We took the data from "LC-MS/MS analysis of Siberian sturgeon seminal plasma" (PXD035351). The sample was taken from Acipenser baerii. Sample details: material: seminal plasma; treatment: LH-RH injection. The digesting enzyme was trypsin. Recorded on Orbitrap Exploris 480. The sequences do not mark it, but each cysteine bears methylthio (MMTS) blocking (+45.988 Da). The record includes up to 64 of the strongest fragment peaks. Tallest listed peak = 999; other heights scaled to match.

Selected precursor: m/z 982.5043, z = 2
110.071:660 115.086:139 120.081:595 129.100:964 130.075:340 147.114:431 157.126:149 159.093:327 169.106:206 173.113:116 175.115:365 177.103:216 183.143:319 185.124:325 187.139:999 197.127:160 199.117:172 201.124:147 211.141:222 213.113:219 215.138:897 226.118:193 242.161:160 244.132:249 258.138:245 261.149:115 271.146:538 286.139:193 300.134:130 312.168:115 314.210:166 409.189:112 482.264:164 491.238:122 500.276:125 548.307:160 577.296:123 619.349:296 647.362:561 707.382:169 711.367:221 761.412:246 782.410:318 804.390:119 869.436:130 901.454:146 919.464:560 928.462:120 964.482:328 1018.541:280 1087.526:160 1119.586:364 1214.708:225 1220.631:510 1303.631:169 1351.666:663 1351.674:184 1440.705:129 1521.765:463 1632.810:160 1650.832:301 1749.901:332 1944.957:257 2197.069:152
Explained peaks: y1 at 147.114, y5 at 548.307, y6 at 711.367, y7 at 782.410, y8 at 919.464, y9 at 1018.541, y10 at 1119.586, y11 at 1220.631, y12 at 1351.666, y14 at 1521.765, y15 at 1650.832, y16 at 1749.901, b2 at 215.138, b3 at 314.210, b5 at 500.276, y8-H2O at 901.454, y15-H2O at 1632.810, b2-H2O at 197.127, b5-H2O at 482.264, internal-VEG at 286.139, immonium H at 110.071
Ranked matches: {"TIVEGLMTTVHAYTATQK": 0.99}
PTMs: none; Cleavages seen: 13 of 17; Specificity: one end was not made by the enzyme; Residues whose order the peaks leave open: T1-I2, T14-Q17